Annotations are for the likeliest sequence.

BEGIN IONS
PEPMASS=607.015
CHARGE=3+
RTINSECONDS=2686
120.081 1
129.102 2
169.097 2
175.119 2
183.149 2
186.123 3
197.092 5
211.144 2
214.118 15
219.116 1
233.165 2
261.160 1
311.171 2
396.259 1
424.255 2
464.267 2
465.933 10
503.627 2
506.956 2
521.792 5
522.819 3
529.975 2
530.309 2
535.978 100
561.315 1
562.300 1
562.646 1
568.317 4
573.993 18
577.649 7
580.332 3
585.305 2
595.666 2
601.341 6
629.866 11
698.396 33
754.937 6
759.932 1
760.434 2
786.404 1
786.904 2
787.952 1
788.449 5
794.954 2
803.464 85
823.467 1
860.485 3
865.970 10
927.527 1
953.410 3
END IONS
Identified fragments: 175.119 is y1; 522.819 is y8^2; 580.332 is y9^2; 629.866 is y10^2; 698.396 is y11^2; 754.937 is y12^2; 503.627 is y12^3; 803.464 is y13^2; 535.978 is y13^3; 860.485 is y14^2; 573.993 is y14^3; 214.118 is b2; 311.171 is b3; 424.255 is b4; 561.315 is b5; 794.954 is y13-NH3^2; 197.092 is b2-NH3; 186.123 is a2; 396.259 is a4; 601.341 is precursor-NH3^3; 183.149 is int(PL-CO); 211.144 is int(PL); 562.300 is int(PLHVD)
Best candidate: VNPLHVDSTWLLLRR (near certain, 99%)
Mods: none
Calculated monoisotopic mass: 1818.0264 Da
Observed mass: 1818.023 Da

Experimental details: The sample: run type: standard. Dissociation method: HCD. Origin: chemical peptide synthesis.